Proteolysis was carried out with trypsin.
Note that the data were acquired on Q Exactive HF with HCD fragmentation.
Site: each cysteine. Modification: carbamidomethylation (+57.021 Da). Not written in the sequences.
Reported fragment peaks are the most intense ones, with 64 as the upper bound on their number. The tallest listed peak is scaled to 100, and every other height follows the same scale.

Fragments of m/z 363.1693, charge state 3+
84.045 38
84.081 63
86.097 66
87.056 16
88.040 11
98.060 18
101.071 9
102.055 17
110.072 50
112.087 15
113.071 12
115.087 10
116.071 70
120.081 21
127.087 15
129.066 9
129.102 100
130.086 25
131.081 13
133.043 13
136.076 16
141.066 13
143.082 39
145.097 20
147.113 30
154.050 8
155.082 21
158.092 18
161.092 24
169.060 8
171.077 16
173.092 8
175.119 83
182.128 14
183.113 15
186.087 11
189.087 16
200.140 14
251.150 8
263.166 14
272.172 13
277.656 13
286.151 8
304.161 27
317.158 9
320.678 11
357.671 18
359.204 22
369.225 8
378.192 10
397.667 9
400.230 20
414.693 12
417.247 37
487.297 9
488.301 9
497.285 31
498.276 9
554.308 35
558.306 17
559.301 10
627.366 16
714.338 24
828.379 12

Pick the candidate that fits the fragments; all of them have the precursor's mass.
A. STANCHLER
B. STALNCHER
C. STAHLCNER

STANCHLER (A). Matched ions (b and y): 10 for A, 5 for B and 5 for C.

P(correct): 0.99
Peak assignments: 175.119 (y1) | 86.097 (imm L/I) | 110.072 (imm H) | 84.045 (imm E-H2O) | 417.247 (y3) | 554.308 (y4) | 304.161 (y2) | 161.092 (a2) | 714.338 (y5) | 158.092 (y1-NH3) | 357.671 (y5^2+) | 102.055 (imm E) | 87.056 (imm N) | 189.087 (b2) | 171.077 (b2-H2O) | 112.087 (imm R-NH3) | 133.043 (imm C(cam)) | 277.656 (y4^2+) | 414.693 (y6^2+) | 828.379 (y6) | 286.151 (y2-H2O)